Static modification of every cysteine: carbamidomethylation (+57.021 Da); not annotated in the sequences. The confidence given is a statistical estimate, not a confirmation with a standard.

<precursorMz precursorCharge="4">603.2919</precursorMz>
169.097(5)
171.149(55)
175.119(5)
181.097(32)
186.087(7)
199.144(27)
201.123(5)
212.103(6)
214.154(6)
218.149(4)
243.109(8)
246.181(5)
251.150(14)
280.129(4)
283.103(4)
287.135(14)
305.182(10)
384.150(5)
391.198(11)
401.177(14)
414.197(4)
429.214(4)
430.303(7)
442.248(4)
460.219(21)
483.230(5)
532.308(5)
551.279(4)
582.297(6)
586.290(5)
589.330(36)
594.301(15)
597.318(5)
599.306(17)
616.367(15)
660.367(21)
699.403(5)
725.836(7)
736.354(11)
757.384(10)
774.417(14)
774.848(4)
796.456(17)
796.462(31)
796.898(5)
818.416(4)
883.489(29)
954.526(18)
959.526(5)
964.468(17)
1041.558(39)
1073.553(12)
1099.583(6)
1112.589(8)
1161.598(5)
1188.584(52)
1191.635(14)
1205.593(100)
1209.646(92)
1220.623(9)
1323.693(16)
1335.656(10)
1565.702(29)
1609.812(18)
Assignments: 218.149 -> y2, 305.182 -> y3, 532.308 -> y5, 589.330 -> y6, 660.367 -> y7, 774.417 -> y8, 251.150 -> b2, 1220.623 -> b11, 1335.656 -> b12, 725.836 -> b13(2+), 1565.702 -> b14, 201.123 -> y2-NH3, 757.384 -> y8-NH3, 959.526 -> b9-H2O, 774.848 -> b14-NH3(2+)
Putative peptide: LHDKPLTATNEDDDANAGNLSAK, secure
Modified residues: none | Mass error: -1.0 ppm | Share of listed intensity explained: 18% | Cleavages seen: 11 of 22 | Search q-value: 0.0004 | Residues whose order the peaks leave open: L1-H2, D3-E11, N19-L20, A22-K23

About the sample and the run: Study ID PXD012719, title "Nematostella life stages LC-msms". The material is from Nematostella vectensis. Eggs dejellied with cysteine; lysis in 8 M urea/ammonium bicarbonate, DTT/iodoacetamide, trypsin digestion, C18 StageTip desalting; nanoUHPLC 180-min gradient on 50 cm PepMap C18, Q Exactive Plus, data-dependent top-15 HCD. Proteins were subjected to digestion with trypsin. Fragment m/z values are singly charged equivalents where a charge could be assigned, and as recorded otherwise.